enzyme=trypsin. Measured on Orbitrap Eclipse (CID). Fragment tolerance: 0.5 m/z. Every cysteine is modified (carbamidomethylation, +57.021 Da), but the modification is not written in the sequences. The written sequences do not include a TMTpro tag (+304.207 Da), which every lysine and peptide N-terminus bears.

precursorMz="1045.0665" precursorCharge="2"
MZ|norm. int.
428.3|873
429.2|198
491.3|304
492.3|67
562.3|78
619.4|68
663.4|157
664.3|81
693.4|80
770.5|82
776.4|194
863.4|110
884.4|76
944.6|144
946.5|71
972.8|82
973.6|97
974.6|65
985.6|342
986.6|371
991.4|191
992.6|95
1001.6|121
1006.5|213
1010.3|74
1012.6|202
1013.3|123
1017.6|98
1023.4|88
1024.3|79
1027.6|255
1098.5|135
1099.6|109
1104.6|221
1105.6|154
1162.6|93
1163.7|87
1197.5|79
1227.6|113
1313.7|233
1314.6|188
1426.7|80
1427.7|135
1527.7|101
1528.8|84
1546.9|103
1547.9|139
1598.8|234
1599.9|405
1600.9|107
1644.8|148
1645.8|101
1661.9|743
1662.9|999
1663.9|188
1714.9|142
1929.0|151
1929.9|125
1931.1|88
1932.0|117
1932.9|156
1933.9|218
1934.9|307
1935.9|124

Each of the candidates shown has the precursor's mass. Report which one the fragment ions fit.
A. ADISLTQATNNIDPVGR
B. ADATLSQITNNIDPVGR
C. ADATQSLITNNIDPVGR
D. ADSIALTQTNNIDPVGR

The answer is ADATLSQITNNIDPVGR, option B. Totals of matched b and y ions: 9 for A, 18 for B, 15 for C and 10 for D.

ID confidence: secure
Annotated peaks:
ion	m/z
y4+	428.3
b13+	1661.9
y9+	985.6
b2+	491.3
y15+	1598.8
y12+	1313.7
b8+	1104.6
y4+ isotope	429.2
b5+	776.4
b7+	991.4
y12+ isotope	1314.6
b4+	663.4
b8+ isotope	1105.6
b13-NH3+	1644.8
y10+	1098.5
b6+	863.4
y10+ isotope	1099.6
b12+	1546.9
y14+	1527.7
b13-NH3+ isotope	1645.8
b7-H2O+	973.6
b7+ isotope	992.6
y7+	770.5
b4+ isotope	664.3
y13+	1426.7
b3+	562.3
y8+	884.4
b2+ isotope	492.3